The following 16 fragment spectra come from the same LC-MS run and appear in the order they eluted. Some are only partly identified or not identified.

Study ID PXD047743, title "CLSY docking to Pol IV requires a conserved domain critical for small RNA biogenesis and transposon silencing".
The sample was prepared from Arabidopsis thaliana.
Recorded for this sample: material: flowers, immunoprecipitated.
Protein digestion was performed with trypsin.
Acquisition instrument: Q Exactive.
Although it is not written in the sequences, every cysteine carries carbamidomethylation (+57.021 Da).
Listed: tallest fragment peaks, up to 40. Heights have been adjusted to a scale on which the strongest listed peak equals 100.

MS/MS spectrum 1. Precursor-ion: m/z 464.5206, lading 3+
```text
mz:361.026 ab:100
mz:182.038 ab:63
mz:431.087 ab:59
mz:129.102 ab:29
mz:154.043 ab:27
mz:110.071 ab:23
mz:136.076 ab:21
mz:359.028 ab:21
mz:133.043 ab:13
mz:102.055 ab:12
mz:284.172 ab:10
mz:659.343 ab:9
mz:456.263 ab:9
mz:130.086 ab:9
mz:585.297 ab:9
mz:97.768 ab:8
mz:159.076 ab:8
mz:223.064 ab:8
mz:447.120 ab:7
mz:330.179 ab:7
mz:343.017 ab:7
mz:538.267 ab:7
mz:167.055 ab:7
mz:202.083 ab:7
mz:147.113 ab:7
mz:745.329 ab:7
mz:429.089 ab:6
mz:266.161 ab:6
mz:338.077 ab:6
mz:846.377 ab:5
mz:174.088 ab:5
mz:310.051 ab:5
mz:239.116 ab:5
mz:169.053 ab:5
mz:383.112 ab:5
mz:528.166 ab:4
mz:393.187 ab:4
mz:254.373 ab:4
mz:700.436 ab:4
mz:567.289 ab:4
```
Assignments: none made
Putative peptide: no reliable match

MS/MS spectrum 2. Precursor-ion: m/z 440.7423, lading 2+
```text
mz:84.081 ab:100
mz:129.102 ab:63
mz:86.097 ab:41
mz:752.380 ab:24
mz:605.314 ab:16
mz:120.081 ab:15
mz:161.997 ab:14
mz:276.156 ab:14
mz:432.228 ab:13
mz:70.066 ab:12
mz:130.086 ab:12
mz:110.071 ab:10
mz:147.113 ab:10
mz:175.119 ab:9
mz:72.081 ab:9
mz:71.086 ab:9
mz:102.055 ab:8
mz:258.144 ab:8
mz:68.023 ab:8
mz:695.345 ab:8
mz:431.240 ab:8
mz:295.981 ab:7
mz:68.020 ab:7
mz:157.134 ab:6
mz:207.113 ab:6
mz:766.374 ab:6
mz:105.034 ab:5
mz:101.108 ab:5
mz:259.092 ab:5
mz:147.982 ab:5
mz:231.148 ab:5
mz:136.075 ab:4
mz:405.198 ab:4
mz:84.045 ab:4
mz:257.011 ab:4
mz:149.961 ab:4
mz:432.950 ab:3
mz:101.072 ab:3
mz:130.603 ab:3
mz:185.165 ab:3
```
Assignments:
147.113,y1+
276.156,y2+
405.198,y3+
605.314,y5+
752.380,y6+
129.102,y1-H2O+
130.086,y1-NH3+
258.144,y2-H2O+
101.108,a1+
432.228,precursor-NH3++
84.045,E-H2O immonium
84.081,K-NH3 immonium
86.097,L/I immonium
102.055,E immonium
120.081,F immonium
Putative peptide: KFSIEEK
Estimated confidence: very likely
Mods: none | Bond coverage: 5 of 6

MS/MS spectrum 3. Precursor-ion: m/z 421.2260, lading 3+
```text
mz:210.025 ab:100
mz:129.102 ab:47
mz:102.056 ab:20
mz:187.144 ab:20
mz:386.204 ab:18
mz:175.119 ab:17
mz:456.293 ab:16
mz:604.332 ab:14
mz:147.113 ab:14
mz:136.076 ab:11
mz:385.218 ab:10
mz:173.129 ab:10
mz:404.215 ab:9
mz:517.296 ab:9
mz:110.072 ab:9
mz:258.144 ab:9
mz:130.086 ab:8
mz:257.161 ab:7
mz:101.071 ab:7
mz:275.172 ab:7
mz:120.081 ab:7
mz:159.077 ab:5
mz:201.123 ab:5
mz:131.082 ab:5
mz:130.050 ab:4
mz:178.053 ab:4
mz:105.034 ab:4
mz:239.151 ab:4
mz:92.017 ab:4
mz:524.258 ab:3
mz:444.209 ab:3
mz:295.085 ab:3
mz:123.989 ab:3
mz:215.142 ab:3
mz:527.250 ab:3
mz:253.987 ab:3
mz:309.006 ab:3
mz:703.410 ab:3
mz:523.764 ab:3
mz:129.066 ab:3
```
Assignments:
147.113,y1+
275.172,y2+
404.215,y3+
517.296,y4+
604.332,y5+
129.102,y1-H2O+
130.086,y1-NH3+
257.161,y2-H2O+
258.144,y2-NH3+
386.204,y3-H2O+
101.071,Q immonium
102.056,E immonium
Putative peptide: LKSAEESLEQK
Estimated confidence: near certain
Mods: none | Bond coverage: 5 of 10

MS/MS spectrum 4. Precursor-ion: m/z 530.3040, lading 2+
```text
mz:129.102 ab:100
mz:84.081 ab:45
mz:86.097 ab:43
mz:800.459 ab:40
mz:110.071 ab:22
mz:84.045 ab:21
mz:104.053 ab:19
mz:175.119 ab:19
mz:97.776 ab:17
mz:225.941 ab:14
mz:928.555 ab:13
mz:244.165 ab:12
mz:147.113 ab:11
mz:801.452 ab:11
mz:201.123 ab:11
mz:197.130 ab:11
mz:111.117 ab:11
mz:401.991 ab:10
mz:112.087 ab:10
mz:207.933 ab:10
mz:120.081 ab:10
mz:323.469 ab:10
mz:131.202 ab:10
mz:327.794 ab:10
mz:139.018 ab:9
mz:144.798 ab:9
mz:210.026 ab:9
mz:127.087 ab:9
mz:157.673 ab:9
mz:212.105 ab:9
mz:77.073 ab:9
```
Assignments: none made
Putative peptide: unidentified

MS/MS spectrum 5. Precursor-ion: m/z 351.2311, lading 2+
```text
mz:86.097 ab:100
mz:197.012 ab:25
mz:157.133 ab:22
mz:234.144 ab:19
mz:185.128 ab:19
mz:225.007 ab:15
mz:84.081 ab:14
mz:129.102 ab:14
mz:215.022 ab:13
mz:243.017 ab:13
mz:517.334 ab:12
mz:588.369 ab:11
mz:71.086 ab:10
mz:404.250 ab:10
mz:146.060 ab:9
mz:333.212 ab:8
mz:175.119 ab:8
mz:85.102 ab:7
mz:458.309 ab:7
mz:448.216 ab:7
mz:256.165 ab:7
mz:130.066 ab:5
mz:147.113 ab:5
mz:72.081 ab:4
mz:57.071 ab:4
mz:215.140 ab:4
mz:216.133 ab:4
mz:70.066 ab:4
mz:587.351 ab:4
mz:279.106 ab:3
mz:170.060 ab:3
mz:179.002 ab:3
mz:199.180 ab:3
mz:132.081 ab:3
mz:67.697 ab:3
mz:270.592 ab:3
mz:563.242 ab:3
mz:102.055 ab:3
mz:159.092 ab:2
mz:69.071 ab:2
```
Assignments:
147.113,y1+
234.144,y2+
333.212,y3+
404.250,y4+
517.334,y5+
588.369,y6+
185.128,b2+
129.102,y1-H2O+
216.133,y2-H2O+
157.133,a2+
256.165,internal AIA
72.081,V immonium
84.081,K-NH3 immonium
86.097,L/I immonium
Putative peptide: LAIAVSK
Estimated confidence: near certain
Mods: none | Bond coverage: 6 of 6

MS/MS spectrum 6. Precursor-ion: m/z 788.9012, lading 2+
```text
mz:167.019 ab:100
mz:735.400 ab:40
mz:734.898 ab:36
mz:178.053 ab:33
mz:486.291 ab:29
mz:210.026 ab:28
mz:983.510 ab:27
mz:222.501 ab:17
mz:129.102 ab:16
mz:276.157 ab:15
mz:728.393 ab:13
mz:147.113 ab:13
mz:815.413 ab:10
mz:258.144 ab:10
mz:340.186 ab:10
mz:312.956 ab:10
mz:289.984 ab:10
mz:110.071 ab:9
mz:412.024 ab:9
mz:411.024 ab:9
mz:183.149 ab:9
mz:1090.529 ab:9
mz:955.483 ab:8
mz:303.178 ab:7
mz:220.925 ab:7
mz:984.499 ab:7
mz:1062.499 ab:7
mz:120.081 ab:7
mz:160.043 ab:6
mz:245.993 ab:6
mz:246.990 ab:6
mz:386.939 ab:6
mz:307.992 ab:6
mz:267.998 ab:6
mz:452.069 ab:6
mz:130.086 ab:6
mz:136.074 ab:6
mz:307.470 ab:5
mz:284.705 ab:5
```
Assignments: none made
Putative peptide: unidentified

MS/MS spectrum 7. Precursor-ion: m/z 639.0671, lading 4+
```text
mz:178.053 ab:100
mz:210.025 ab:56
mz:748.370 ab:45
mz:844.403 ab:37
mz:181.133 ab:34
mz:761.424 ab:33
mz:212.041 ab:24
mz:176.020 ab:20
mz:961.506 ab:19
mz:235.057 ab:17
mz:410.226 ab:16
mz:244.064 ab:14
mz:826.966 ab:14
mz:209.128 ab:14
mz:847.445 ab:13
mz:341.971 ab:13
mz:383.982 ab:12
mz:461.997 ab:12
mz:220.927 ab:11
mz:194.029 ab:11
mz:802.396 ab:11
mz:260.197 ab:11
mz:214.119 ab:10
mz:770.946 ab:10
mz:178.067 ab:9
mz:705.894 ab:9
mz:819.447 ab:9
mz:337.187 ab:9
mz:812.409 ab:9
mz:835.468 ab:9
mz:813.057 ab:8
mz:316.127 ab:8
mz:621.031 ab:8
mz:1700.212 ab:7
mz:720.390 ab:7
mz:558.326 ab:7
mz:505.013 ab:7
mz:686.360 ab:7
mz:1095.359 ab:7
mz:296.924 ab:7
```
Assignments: none made
Putative peptide: no confident match

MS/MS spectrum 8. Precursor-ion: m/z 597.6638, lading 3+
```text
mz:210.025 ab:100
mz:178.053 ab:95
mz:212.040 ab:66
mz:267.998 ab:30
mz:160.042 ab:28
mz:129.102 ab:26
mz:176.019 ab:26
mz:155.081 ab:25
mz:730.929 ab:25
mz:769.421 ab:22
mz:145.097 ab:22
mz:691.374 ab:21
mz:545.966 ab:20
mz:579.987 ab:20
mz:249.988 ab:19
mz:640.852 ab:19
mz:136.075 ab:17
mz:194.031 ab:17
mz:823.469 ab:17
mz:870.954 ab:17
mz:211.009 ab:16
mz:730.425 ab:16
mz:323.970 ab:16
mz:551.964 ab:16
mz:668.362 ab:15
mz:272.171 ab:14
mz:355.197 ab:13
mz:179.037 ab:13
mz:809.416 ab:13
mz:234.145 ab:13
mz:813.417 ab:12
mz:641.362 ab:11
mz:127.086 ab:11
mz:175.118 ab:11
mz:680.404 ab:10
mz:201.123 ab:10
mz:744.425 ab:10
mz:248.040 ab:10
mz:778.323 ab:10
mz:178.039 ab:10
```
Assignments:
175.118,y1+
272.171,y2+
813.417,y7+
640.852,y11++
691.374,y12++
769.421,y14++
129.102,a2+
Putative peptide: GVPGVTPEKLQEGLNPR
Estimated confidence: very likely
Mods: none | Bond coverage: 6 of 16

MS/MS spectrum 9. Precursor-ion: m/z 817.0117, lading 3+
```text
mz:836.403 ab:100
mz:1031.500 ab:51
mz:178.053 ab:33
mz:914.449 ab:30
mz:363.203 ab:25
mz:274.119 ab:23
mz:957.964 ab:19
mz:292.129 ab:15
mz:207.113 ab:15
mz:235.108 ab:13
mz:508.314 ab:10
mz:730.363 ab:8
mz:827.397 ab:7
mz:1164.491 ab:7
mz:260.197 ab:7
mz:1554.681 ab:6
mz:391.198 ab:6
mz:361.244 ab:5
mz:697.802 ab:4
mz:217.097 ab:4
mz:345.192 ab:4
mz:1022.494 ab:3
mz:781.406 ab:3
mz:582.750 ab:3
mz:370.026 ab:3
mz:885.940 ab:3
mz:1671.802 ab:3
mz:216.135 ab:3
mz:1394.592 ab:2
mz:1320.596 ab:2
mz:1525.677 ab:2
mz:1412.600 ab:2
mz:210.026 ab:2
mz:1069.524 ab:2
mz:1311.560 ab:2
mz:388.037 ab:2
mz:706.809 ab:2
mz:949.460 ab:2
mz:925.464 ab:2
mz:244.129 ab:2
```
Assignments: none made
Putative peptide: none found

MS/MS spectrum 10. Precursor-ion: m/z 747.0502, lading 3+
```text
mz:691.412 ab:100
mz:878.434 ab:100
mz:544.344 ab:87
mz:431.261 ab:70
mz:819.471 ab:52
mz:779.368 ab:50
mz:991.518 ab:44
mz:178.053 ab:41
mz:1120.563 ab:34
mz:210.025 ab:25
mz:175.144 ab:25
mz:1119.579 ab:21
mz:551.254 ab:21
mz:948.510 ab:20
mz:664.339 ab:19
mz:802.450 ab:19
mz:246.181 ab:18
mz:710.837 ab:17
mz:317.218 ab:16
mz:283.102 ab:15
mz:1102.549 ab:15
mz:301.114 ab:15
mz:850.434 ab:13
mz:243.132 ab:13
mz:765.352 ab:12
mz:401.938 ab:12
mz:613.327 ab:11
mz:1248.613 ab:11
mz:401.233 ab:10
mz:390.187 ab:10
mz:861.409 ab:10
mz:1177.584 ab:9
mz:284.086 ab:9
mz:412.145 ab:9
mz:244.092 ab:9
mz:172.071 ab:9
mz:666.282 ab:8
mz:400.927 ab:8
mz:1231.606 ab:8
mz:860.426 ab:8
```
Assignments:
819.471,y7+
666.282,b6+
1177.584,b11+
710.837,b14++
802.450,y7-NH3+
401.233,y7-H2O++
Putative peptide: DVEHNAADVIIDAGGTWKVTK
Estimated confidence: toss-up

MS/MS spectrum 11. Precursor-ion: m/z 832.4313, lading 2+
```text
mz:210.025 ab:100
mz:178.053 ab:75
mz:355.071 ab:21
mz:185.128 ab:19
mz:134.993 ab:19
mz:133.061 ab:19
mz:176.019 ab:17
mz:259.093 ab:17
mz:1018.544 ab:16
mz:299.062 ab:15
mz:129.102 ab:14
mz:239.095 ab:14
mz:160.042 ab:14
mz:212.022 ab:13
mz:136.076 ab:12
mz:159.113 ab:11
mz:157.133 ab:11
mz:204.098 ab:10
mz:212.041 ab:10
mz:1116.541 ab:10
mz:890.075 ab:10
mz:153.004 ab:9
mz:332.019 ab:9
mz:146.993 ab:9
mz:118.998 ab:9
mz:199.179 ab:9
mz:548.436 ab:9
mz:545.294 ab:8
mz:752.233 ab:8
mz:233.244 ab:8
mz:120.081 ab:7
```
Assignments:
545.294,y4+
1018.544,b9+
129.102,y1-H2O+
120.081,F immonium
136.076,Y immonium
Putative peptide: KAPPSFYQVTNHFK
Estimated confidence: toss-up

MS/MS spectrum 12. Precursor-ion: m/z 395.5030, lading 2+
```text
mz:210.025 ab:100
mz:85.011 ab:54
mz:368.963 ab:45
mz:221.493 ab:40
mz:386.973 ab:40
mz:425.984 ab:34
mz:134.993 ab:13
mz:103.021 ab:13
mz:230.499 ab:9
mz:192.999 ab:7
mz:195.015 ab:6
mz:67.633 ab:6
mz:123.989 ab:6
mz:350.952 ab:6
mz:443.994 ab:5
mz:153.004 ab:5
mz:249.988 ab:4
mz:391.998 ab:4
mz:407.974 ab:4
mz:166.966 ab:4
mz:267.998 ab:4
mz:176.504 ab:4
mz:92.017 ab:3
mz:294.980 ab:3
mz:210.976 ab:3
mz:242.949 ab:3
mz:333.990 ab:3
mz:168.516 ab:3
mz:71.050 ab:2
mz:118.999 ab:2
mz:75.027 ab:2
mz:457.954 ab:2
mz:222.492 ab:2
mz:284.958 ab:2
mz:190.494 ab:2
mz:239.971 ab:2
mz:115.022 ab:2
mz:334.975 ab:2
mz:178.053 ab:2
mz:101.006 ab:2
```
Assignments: none made
Putative peptide: no peptide assigned

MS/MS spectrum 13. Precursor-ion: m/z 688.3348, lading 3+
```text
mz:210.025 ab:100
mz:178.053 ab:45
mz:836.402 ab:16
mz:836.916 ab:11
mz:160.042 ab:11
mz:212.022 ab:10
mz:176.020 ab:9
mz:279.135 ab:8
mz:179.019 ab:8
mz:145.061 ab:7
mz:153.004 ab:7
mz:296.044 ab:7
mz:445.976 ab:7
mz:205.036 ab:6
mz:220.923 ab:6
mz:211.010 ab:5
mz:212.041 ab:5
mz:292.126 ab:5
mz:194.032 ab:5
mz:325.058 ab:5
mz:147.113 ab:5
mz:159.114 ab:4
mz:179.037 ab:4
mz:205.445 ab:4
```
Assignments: none made
Putative peptide: unidentified

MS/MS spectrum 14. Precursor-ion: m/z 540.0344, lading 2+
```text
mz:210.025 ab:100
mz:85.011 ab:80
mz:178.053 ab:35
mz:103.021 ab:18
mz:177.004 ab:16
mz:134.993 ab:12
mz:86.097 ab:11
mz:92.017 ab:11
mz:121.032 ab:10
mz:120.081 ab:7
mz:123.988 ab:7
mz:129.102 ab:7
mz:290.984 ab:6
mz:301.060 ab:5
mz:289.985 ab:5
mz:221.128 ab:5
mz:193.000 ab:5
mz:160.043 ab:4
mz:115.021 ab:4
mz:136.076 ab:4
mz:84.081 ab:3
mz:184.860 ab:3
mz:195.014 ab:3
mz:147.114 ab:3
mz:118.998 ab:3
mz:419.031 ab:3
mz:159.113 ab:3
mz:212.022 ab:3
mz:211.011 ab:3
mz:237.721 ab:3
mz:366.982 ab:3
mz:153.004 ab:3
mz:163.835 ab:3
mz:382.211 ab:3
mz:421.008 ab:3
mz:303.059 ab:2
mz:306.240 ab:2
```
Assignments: none made
Putative peptide: none found

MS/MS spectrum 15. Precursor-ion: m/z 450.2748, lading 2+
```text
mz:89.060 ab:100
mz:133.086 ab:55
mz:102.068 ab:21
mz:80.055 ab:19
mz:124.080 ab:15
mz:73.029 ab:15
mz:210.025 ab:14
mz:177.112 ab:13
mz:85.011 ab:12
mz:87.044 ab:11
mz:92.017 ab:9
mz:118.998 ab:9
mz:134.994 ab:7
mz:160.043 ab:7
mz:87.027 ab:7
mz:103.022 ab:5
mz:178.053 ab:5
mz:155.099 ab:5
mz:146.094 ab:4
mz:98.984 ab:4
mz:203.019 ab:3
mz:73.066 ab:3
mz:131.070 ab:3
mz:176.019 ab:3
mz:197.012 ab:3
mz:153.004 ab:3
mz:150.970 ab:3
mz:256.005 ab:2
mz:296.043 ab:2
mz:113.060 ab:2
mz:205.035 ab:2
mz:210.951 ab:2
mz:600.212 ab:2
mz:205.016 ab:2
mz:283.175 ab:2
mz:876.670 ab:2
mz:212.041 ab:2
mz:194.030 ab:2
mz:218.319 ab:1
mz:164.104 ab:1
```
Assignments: none made
Putative peptide: no peptide assigned

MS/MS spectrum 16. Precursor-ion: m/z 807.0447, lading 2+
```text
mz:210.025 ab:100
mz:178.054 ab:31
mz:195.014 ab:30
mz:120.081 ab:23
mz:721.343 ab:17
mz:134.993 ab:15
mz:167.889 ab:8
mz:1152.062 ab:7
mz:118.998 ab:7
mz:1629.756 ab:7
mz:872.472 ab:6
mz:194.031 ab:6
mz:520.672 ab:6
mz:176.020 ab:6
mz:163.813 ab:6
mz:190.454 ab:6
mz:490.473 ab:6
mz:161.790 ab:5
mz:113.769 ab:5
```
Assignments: none made
Putative peptide: no peptide assigned